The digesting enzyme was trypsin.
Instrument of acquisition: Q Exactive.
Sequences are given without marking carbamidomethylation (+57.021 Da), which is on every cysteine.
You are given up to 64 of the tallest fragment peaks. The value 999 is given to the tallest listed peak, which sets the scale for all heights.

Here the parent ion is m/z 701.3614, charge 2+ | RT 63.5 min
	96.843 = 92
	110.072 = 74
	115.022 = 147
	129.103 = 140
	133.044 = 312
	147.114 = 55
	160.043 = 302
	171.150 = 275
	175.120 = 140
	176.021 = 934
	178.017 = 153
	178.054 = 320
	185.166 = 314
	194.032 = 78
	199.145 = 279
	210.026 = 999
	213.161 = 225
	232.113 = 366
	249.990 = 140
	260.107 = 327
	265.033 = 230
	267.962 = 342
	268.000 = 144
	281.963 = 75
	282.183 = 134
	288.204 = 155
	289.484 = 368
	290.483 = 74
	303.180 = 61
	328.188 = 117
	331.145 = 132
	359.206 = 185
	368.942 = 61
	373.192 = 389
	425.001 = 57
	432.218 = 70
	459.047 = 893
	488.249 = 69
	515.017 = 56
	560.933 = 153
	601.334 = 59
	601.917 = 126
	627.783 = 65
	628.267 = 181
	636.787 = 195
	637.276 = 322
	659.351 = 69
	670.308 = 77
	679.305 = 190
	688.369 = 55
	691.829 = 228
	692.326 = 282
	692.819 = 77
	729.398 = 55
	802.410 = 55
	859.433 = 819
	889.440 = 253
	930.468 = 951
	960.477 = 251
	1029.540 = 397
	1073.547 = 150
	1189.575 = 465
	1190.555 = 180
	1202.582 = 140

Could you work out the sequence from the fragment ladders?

With a charge of 2+, the precursor at m/z 701.3614 amounts to 1400.708 Da as a neutral molecule.

y ladder from the C-terminus, baseline water + proton = 19.018:
y1 175.120: +156.102 = R
y3 359.206: +184.086 = a gap that may be P + S (this step gives no order)
y4 488.249: +129.043 = E
y5 601.334: +113.085 = L/I
y6 688.369: +87.035 = S
y7 802.410: +114.041 = N
y8 859.433: +57.023 = G
y9 930.468: +71.035 = A
y10 1029.540: +99.072 = V
y11 1189.575: +160.035 = C(+57.02)
From the end of the y ladder to the whole peptide (MH+): 212.14 = a gap that may be L/I + V (this step gives no order)

Start at 1.007 (a proton) and follow the b series from the N-terminus:
b2 213.161: +212.154 = a gap that may be L/I + V (this step gives no order)
b3 373.192: +160.031 = C(+57.02)

These singly charged ions give only part of the sequence: [212.154 Da]CVAGNSLE[184.086 Da]R. Read L as L or I.

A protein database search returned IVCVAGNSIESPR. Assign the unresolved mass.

IV accounts for the 212.154 gap (calc. 212.152).
SP accounts for the 184.086 gap (calc. 184.085).
Calculated mass 1400.708 Da; observed 1400.708 Da.

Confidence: almost certain
Fragment annotation: 133.04 -> imm(C(cam)) | 175.12 -> y1 | 185.17 -> a2 | 213.16 -> b2 | 331.15 -> internal CVA | 359.21 -> y3 | 373.19 -> b3 | 488.25 -> y4 | 601.33 -> y5 | 688.37 -> y6 | 802.41 -> y7 | 859.43 -> y8 | 930.47 -> y9 | 1029.54 -> y10 | 1189.58 -> y11